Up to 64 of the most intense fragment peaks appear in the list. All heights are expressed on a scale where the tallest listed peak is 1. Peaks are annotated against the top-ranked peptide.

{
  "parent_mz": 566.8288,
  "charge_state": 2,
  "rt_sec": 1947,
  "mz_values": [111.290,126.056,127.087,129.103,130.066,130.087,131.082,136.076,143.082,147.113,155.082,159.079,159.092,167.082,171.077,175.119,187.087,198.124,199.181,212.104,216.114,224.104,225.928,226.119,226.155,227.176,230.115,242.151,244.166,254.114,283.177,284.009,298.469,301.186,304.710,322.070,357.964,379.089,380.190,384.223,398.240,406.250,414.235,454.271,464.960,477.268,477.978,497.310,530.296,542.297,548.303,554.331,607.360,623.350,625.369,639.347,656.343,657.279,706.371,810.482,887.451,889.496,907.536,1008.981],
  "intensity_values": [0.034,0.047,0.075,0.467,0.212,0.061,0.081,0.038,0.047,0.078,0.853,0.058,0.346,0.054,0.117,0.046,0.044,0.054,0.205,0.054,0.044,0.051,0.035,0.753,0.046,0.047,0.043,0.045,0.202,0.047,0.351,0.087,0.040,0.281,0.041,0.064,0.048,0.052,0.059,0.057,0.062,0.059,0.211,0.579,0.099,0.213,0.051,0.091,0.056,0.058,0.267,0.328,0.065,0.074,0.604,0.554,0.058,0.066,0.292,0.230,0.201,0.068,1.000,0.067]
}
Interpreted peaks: 147.11 (y1 +K); 244.17 (y2 +P); 301.19 (y3 +G); 497.31 (y5 +PV); 554.33 (y6 +G); 625.37 (y7 +A); 810.48 (y9 +GK); 907.54 (y10 +P); 454.27 (y10²⁺); 155.08 (b2 +PG); 226.12 (b3 +A); 380.19 (b5 +PG); 889.50 (b11); 129.10 (y1-H2O); 130.09 (y1-NH3); 226.16 (y2-H2O); 283.18 (y3-H2O); 127.09 (a2); 198.12 (a3)
Ranked matches:
- PGAPGKAGPVGPK (almost certain, 99%)
Mods: none | Formula: C51H85N15O14 | Calculated monoisotopic mass: 1131.6400 Da | Mass error: +2.7 ppm | Intensity explained: 58% | Cleavages seen: 10 of 12 | Protein's organism: Homo sapiens | Stretches of unproven order: P1-G2, P9-V10

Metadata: Source species: Homo sapiens. Fragmentation was carried out by HCD.